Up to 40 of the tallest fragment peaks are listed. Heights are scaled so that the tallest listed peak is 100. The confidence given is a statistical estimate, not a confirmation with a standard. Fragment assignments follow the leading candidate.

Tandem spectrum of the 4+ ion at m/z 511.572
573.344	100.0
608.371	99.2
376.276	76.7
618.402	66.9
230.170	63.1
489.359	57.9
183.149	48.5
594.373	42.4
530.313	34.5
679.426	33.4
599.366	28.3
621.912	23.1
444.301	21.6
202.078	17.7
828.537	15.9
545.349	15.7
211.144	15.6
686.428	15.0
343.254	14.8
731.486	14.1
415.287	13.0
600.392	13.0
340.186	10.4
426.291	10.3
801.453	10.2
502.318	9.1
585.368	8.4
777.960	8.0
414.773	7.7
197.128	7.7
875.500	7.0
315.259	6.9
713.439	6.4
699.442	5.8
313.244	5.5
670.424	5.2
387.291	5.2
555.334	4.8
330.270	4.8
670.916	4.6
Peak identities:
376.276  y1+
489.359  y2+
618.402  y3+
731.486  y4+
828.537  y5+
414.773  y5++
621.912  y7++
679.426  y8++
343.254  b1+
444.301  b2+
573.344  b3+
686.428  b4+
801.453  b5+
608.371  b7++
713.439  b9++
777.960  b10++
600.392  y3-H2O+
670.916  y8-NH3++
426.291  b2-H2O+
555.334  b3-H2O+
599.366  b7-H2O++
315.259  a1+
545.349  a3+
183.149  int(PI-CO)
211.144  int(PI)
340.186  int(PIQ[+0.9840])
387.291  int(GK[+229.1629]-CO)
415.287  int(GK[+229.1629])
530.313  int(N[+0.9840]GK[+229.1629])
230.170  intact tag
Leading candidate: [+229.1629]-LTELN[+0.9840]GK[+229.1629]PIQ[+0.9840]LK[+229.1629] [0.99]
Formula: C85[13C]12H166N17[15N]3O26
Theoretical neutral mass: 2042.2596 Da
Backbone bonds with an ion: 10 of 11
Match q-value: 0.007

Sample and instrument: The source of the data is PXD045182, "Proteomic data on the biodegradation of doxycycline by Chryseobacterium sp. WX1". Sample origin: Chryseobacterium sp. P567. Conditions of this sample: strain: WX1; material: cells; time: 24 h; medium: doxycycline degradation medium. Cleaved with trypsin. Data were collected with HCD fragmentation on Orbitrap Exploris 480.